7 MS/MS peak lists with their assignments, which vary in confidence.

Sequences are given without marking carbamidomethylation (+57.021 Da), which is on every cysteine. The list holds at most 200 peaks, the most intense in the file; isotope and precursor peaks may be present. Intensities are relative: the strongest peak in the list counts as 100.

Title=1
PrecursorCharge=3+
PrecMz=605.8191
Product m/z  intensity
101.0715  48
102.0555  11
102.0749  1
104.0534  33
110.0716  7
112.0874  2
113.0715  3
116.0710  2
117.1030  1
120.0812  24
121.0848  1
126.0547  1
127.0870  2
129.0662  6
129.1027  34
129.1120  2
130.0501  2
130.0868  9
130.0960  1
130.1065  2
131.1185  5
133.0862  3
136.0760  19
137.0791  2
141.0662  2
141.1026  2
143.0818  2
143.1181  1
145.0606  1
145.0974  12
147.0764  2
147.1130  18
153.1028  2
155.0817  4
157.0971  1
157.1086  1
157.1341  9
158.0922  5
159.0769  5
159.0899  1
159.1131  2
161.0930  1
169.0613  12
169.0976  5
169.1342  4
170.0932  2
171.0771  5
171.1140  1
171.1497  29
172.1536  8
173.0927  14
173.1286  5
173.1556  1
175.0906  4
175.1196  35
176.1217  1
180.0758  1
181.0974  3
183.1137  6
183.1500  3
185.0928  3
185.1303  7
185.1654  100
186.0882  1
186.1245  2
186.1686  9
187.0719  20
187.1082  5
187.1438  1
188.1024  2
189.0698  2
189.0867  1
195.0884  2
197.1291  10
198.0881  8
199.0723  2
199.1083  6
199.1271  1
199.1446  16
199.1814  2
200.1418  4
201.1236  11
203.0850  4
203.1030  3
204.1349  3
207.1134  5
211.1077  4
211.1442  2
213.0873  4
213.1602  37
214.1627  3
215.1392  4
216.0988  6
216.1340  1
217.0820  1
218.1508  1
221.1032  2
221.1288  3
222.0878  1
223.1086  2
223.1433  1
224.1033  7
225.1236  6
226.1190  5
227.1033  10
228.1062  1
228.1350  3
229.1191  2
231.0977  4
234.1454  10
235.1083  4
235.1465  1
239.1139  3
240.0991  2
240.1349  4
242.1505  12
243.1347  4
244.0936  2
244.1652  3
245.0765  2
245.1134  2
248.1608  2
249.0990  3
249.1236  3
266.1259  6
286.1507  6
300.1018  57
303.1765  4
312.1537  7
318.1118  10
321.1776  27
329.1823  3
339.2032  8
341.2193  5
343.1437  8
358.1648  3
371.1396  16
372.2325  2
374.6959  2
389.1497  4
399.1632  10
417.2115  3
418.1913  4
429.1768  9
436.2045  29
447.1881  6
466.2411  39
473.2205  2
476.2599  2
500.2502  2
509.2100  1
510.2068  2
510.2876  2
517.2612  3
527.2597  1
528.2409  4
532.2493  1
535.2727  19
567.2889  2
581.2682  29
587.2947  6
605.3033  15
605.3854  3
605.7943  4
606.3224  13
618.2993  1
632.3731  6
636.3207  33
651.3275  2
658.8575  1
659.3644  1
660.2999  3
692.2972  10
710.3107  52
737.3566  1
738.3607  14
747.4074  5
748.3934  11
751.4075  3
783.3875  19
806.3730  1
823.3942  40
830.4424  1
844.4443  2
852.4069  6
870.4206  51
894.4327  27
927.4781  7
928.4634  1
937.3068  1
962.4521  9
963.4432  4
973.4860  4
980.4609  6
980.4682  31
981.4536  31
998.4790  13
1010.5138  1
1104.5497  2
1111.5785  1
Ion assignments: none
Peptide: no peptide assigned

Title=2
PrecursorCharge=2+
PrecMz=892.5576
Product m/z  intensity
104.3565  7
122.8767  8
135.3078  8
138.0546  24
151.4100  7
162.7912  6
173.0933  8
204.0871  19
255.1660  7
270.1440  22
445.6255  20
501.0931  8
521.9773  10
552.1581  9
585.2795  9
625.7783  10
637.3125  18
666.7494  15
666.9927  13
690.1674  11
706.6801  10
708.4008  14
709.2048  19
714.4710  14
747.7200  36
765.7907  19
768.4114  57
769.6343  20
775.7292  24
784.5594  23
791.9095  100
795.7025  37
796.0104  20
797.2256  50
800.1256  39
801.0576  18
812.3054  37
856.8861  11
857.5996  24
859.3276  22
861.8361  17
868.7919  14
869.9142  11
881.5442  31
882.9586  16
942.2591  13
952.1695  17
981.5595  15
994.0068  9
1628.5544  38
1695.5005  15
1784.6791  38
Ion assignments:
- y7, 784.5594
Peptide: SGSLIANMILGIIILKK (confidence 55%)

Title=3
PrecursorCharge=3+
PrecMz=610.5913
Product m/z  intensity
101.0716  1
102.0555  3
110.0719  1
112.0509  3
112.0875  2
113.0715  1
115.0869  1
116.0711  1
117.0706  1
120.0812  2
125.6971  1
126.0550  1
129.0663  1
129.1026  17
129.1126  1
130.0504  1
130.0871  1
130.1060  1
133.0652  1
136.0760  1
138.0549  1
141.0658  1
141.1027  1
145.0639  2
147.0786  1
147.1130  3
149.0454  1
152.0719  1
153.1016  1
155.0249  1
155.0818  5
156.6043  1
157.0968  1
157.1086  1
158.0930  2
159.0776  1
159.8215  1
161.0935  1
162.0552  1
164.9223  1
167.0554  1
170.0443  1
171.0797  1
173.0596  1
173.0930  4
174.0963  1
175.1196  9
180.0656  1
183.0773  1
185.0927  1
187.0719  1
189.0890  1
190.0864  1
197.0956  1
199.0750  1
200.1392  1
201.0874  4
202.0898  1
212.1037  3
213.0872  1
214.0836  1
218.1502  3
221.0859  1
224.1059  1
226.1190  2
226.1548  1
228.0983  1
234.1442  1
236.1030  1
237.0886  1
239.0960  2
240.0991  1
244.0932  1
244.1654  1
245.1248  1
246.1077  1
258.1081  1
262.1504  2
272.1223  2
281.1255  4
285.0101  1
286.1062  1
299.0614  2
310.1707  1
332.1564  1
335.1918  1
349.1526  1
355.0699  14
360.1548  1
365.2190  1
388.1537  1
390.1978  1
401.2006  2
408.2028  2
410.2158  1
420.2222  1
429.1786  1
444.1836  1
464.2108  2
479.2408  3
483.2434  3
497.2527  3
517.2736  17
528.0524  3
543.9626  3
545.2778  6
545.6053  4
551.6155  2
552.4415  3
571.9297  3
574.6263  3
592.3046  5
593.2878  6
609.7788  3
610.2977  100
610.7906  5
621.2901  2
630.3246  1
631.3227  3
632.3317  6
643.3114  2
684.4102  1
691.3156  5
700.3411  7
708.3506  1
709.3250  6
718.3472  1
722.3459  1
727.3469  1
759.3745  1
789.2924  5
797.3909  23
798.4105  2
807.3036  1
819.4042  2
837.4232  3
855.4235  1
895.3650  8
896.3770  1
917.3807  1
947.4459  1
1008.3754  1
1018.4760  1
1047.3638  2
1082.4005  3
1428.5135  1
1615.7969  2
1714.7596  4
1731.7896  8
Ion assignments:
- y1, 175.1196
- b2, 189.0890
- b3, 246.1077
- y1-H2O, 157.1086
- y1-NH3, 158.0930
- b2-H2O, 171.0797
- b3-H2O, 228.0983
- a2, 161.0935
- imm. R-NH3, 112.0875
- imm. R, 129.1126
Peptide: TSGATCDANSVM(+15.99)NCGIR (confidence 45%)

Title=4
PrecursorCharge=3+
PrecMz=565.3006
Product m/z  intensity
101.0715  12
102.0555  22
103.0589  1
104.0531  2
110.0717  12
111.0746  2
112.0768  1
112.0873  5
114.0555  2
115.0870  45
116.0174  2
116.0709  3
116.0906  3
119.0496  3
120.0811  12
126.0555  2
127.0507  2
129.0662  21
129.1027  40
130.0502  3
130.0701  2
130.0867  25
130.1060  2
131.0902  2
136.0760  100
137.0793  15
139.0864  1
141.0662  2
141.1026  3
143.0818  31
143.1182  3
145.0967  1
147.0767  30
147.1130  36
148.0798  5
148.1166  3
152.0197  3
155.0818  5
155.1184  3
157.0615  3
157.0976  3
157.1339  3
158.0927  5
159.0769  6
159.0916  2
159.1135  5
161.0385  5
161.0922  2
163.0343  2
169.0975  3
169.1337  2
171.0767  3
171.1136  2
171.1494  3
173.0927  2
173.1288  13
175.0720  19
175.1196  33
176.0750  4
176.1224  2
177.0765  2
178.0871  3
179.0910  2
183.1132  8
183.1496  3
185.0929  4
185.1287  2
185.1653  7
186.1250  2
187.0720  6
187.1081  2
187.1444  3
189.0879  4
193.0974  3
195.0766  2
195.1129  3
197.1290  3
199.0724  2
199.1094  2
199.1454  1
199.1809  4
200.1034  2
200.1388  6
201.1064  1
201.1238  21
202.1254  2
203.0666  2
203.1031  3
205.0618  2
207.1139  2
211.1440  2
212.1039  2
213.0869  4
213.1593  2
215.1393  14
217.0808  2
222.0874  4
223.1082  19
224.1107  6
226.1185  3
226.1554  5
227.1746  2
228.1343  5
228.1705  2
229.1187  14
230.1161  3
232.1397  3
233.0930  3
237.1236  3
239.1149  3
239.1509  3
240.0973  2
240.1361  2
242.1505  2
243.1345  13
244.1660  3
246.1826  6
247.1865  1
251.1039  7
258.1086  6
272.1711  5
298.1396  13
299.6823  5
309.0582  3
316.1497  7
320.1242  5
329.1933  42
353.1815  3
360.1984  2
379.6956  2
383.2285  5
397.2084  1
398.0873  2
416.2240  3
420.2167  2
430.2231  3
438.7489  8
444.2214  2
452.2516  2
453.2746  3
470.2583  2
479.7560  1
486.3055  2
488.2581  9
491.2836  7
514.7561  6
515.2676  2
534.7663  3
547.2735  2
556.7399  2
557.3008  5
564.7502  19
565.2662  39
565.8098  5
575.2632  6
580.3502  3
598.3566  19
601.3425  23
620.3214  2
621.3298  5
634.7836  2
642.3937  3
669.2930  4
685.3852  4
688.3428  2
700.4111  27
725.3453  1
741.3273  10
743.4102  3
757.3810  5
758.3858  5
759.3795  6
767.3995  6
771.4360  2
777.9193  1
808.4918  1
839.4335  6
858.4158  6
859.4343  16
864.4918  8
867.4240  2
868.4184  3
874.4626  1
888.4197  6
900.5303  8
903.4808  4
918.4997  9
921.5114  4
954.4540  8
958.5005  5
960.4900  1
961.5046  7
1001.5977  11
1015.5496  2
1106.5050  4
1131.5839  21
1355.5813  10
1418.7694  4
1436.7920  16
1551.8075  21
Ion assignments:
- y1, 147.1130
- y2, 246.1826
- y6, 598.3566
- y6 2+, 299.6823
- y7, 685.3852
- y15, 1436.7920
- y16, 1551.8075
- b2, 143.0818
- b3, 258.1086
- y1-H2O, 129.1027
- y1-NH3, 130.0867
- y2-H2O, 228.1705
- y5-H2O 2+, 242.1505
- y6-H2O, 580.3502
- y15-H2O, 1418.7694
- y16-H2O 2+, 767.3995
- b3-H2O, 240.0973
- a2, 115.0870
- a3, 230.1161
- int. ASPP, 353.1815
- int. PPGTV, 452.2516
- imm. E, 102.0555
- imm. R-NH3, 112.0873
- imm. E M+1, 103.0589
- a2 M+1, 116.0906
- y1-NH3 M+1, 131.0902
- y1 M+1, 148.1166
- y2 M+1, 247.1865
Peptide: AADGGERPLAASPPGTVK (confidence 90%)
Modifications: none; Elemental formula: C72H120N22O25; Precursor error: +0.3 ppm; Intensity explained: 23%

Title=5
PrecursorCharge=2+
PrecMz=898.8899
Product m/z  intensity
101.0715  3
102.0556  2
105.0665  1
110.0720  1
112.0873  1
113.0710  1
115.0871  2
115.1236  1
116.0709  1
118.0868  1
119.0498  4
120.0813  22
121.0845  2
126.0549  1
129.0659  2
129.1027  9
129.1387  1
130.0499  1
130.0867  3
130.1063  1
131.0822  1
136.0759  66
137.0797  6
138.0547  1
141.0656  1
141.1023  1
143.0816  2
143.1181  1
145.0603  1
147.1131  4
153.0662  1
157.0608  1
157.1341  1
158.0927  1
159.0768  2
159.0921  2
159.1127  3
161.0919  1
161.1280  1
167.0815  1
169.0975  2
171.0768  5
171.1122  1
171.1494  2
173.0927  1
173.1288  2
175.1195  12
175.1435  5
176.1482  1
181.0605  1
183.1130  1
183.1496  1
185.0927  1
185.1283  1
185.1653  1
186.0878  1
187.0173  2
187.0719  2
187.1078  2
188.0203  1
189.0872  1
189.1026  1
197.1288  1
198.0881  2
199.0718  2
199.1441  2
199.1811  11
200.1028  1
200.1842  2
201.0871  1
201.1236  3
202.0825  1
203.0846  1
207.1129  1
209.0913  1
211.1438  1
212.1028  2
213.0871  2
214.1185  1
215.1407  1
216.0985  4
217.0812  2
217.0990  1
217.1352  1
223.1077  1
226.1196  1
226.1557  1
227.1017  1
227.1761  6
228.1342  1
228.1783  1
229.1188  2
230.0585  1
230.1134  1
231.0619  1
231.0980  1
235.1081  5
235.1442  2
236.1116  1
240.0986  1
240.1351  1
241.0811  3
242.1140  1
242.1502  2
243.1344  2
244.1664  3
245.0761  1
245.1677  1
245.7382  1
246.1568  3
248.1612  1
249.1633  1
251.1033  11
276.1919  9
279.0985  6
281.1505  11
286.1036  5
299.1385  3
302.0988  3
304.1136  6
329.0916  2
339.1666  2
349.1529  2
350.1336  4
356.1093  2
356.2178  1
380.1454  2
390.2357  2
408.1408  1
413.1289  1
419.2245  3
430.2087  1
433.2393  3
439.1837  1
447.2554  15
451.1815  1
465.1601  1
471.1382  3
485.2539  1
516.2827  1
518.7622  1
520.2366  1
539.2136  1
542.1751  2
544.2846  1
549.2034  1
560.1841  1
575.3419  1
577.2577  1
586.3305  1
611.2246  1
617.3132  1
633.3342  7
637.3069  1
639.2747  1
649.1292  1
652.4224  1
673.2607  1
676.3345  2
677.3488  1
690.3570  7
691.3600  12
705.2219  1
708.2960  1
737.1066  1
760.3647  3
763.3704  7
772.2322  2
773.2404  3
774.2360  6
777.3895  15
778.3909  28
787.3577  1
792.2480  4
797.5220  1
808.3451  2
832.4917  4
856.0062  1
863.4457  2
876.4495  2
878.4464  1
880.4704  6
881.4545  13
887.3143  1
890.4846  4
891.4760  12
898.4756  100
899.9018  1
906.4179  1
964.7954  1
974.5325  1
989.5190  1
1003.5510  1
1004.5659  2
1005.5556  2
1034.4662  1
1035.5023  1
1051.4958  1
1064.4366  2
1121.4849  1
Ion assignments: none
Peptide: not identified

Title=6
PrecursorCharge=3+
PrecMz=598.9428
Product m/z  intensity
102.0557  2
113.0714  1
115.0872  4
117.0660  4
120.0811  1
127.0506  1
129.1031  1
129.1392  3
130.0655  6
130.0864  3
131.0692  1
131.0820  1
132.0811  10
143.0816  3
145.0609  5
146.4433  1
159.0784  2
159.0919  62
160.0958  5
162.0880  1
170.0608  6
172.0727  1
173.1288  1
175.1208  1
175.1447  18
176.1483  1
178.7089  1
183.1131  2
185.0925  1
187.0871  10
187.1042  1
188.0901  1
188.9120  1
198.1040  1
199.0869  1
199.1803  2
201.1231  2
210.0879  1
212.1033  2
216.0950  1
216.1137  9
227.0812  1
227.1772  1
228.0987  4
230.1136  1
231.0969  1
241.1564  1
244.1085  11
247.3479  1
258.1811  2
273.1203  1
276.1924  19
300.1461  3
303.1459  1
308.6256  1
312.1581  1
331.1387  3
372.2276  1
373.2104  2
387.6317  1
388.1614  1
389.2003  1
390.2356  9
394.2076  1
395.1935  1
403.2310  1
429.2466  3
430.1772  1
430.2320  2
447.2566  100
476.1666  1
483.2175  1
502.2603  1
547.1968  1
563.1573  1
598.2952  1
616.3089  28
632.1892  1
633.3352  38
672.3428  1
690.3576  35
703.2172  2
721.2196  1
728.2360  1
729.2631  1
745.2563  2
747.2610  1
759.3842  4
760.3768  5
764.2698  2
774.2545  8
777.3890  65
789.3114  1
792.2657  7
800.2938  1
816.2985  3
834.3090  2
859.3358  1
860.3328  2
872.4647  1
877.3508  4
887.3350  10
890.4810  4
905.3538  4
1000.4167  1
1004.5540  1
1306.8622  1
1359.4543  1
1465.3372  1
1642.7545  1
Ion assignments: none
Peptide: not identified

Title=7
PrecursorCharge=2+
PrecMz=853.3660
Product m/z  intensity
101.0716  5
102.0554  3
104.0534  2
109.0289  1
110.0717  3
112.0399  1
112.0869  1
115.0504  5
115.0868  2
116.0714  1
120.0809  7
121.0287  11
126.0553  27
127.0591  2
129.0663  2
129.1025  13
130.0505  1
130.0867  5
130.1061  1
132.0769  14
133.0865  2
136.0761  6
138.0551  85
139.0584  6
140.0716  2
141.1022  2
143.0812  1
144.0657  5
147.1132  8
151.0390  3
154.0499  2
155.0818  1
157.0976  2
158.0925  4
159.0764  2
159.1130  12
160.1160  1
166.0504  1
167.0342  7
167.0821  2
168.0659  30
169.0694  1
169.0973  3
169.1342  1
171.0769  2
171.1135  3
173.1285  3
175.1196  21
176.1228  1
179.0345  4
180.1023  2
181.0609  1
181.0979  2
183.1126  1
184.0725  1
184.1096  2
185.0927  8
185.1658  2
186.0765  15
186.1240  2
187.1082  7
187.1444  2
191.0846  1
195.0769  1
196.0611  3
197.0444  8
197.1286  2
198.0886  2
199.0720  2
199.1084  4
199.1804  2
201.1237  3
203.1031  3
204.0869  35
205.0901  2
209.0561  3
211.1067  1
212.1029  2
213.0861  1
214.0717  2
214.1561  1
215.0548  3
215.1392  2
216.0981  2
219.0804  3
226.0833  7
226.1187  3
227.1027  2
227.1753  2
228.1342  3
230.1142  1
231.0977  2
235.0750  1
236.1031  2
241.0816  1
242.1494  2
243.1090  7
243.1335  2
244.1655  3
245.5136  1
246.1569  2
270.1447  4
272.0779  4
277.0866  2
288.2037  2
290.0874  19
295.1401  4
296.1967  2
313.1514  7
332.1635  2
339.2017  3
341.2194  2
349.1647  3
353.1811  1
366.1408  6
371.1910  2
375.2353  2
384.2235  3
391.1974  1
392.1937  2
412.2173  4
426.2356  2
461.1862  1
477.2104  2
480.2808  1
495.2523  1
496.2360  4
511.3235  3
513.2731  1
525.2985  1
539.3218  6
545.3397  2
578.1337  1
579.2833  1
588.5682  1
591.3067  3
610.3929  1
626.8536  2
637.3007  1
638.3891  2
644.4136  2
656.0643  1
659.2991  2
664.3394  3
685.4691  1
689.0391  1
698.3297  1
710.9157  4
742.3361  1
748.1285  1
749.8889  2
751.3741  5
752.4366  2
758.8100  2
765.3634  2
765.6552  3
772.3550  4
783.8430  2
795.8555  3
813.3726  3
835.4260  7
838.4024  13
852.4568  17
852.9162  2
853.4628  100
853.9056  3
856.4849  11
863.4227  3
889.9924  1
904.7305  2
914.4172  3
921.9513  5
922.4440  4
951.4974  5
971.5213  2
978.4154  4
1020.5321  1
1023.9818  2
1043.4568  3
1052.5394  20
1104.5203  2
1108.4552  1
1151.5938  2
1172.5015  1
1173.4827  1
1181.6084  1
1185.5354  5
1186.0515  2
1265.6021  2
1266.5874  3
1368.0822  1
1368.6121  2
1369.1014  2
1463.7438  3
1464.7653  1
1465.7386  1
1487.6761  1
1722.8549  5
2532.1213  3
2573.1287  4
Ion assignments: none
Peptide: no confident match

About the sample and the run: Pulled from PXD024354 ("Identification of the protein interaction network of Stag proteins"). Source organism: Homo sapiens. The study maps chromatin-bound STAG1 (SA1) interaction partners in HCT116 cells with and without acute auxin-induced RAD21 (cohesin) degradation. SA1 immunoprecipitations from untreated, auxin-treated, control siRNA and SA1 siRNA cells, plus IgG mock pulldowns, were compared by label-free quantification in three biological replicates. Enzymatic digestion was performed using trypsin. Source instrument: Q Exactive. Charge deconvolution was applied to those fragments whose charge was readable.